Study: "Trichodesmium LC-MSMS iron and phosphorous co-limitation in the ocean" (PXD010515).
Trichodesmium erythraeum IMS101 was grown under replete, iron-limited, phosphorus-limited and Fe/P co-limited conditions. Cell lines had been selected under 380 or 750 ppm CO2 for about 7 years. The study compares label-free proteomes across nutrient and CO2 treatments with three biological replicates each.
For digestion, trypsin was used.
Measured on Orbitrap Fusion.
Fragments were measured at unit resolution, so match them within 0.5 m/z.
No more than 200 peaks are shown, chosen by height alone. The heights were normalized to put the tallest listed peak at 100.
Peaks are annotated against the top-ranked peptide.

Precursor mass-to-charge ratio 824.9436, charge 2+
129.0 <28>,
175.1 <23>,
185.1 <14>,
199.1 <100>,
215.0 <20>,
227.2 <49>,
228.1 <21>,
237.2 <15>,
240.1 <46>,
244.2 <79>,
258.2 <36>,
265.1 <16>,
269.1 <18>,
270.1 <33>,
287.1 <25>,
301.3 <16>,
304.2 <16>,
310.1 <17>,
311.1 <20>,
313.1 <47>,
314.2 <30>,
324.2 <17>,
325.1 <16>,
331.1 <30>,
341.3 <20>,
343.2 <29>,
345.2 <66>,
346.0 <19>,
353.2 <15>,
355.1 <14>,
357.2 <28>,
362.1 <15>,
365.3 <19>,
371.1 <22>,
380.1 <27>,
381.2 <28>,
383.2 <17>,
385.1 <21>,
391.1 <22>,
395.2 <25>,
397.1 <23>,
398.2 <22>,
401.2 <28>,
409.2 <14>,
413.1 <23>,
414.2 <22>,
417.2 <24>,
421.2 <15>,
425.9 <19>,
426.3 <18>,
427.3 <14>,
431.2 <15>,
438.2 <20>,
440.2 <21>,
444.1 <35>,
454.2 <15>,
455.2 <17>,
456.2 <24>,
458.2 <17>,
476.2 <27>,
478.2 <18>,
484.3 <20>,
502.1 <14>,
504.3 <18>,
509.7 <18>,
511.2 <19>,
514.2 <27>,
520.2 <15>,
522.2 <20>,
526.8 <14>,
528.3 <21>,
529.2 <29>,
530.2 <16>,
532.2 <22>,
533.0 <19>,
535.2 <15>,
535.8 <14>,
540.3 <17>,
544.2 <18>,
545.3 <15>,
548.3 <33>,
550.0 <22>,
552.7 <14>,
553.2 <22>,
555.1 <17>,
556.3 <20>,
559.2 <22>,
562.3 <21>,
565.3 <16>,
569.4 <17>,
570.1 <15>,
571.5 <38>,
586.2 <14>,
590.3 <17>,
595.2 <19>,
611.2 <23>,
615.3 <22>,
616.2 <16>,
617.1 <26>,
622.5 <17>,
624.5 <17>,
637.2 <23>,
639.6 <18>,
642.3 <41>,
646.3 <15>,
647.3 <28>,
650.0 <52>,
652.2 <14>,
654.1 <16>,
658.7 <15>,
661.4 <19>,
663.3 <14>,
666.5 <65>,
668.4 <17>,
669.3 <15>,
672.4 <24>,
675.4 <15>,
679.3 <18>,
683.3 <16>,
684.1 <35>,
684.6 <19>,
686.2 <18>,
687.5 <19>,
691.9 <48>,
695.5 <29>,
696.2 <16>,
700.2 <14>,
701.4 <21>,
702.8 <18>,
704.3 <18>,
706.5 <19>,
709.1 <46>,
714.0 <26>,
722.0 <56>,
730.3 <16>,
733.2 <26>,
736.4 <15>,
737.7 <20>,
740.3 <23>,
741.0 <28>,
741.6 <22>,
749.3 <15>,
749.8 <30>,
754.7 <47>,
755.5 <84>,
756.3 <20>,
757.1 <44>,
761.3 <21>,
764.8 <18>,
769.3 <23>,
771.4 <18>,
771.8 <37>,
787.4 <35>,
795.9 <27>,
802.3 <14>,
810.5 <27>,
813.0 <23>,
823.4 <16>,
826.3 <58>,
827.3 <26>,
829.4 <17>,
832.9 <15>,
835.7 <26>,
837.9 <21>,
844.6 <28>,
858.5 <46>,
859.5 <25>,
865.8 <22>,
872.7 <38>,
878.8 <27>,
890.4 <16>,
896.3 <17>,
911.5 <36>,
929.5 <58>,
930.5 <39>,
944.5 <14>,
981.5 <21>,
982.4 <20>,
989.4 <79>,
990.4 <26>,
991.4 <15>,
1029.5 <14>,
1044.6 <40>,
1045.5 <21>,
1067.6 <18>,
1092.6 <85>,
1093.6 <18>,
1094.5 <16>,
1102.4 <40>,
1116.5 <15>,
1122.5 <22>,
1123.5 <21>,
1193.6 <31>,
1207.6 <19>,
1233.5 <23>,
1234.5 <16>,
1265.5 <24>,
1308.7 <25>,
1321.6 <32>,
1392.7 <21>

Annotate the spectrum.
a2 (199.1); b2 (227.2); y2 (244.2); a3 (313.1); b3-NH3 (324.2); b3 (341.3); y3 (345.2); b4-H2O (438.2); b4 (456.2); y4 (458.2); b5-NH3 (540.3); y6 (672.4); y7 (787.4); y8 (858.5); y8 M+1 (859.5); y9 (929.5); y9 M+1 (930.5); y10 (1092.6); y10 M+1 (1093.6); y11 (1193.6); y12 (1308.7)

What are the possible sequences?
ILNDTYAADLTLTPK - 0.99

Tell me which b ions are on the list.
b2, b3 and b4.